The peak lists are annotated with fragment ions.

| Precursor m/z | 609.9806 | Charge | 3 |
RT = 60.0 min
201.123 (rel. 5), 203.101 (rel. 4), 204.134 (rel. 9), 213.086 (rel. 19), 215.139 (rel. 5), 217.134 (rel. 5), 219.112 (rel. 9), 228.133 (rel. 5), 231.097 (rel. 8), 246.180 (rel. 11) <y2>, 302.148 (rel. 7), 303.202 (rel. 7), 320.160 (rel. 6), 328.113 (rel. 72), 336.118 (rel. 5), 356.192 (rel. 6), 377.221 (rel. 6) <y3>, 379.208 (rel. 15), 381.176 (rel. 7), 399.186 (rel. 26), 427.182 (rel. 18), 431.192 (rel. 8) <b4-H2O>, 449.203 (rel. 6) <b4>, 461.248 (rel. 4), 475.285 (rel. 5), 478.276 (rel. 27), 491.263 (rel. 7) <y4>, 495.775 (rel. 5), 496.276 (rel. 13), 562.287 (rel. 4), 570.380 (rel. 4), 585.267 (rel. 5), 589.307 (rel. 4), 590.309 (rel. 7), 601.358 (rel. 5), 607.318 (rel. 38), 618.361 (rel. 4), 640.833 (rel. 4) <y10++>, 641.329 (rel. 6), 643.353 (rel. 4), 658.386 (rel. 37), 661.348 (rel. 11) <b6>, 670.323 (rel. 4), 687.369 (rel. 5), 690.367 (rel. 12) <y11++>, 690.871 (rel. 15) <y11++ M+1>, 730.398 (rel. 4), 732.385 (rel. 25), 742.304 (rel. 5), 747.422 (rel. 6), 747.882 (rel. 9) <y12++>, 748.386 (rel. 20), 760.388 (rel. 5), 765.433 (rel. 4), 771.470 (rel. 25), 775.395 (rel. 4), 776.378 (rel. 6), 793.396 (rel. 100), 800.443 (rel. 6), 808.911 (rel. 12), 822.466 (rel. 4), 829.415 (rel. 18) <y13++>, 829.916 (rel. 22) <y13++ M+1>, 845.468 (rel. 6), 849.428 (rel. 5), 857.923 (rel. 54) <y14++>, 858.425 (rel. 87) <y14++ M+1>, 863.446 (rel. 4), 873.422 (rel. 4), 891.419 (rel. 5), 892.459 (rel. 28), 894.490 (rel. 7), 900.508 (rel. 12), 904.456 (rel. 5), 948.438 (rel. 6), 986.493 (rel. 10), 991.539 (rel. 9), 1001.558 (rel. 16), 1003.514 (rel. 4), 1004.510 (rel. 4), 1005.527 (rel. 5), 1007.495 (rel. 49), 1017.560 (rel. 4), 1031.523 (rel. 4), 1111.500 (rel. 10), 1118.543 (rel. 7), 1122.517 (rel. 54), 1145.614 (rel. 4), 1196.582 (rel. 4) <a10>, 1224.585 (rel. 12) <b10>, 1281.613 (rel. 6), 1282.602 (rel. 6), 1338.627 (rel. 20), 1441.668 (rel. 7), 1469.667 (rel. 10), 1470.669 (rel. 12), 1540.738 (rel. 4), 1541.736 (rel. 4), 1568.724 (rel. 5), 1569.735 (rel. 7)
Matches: {"IGYDVLRDEYLNMVK": "90%"}
Modifications: none; Calculated monoisotopic mass: 1826.9237 Da; Error: -2.0 ppm; Matched intensity: 22%; Cleavages seen: 10 of 14; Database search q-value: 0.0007; Precursor neutral mass: 1826.920 Da; Order not shown by the fragments: R7-Y10, V14-K15

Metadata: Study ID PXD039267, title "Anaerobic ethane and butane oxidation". Cell pellets washed in PBS, lysed in 5% SDS with DTT, alkylated with iodoacetamide, S-Trap digestion; nanoLC-MS/MS on Q Exactive HF-X; searched against closed MAGs in Proteome Discoverer. The sample: organism: enrichment culture dominated by Candidatus Alkanivorans nitratireducens; material: enrichment culture cells; treatment: butane and nitrate; time: Phase 2 (nitrite reduction after nitrate depletion); setting: anaerobic bioreactor. Proteins were digested with trypsin. Dissociation method: HCD.